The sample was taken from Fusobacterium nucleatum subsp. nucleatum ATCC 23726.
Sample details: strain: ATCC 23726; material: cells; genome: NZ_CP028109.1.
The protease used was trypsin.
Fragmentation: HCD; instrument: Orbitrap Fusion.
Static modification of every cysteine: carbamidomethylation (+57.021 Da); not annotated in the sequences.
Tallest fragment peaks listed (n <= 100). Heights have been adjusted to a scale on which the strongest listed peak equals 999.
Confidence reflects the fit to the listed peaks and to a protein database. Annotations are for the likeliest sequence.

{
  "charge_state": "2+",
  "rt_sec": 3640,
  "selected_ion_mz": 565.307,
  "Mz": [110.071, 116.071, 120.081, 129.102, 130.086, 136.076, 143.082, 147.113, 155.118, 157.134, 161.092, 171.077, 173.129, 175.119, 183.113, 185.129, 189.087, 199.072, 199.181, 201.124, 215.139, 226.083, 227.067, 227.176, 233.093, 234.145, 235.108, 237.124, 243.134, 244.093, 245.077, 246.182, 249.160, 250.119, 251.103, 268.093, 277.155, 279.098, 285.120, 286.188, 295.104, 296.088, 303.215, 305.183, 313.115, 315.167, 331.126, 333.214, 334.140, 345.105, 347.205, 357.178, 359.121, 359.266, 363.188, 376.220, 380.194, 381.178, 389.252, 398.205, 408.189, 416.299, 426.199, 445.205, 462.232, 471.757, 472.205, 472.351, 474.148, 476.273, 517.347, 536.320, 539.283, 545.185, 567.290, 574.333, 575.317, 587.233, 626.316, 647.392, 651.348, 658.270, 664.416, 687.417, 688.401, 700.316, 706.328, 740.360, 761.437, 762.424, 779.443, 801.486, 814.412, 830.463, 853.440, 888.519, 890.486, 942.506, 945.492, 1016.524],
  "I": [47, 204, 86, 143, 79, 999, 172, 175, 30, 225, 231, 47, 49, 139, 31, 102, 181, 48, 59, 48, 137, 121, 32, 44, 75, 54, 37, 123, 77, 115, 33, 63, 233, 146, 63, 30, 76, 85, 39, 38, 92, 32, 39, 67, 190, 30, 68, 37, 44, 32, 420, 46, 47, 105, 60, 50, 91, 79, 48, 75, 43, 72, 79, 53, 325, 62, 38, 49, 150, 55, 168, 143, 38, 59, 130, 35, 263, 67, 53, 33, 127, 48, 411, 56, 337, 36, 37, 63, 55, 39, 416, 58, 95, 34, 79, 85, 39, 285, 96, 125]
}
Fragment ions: 147.11 y1 +K | 246.18 y2 +V | 359.27 y3 +L | 472.35 y4 +I | 830.46 y7 +DNE | 945.49 y8 +D | 1016.52 y9 +A | 185.13 b2 +IA | 658.27 b6 | 129.10 y1-H2O | 130.09 y1-NH3 | 157.13 a2
Peptide candidates:
1. IADDNEILVK, probability 0.90
Backbone bonds with an ion: 7 of 9
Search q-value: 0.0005
Protein: Putative acyl carrier protein (HMPREF0397_0910, D5RCH5)
Location: 353-362
Species: Fusobacterium nucleatum
Measured neutral mass: 1128.599 Da
Stretches of unproven order: D4-E6
Probably mixed in: STYDFTLRK (2+, m/z 565.80): 189.09 b2 | 303.22 y2 | 416.30 y3 | 517.35 y4 | 664.42 y5 | 779.44 y6 | 942.51 y7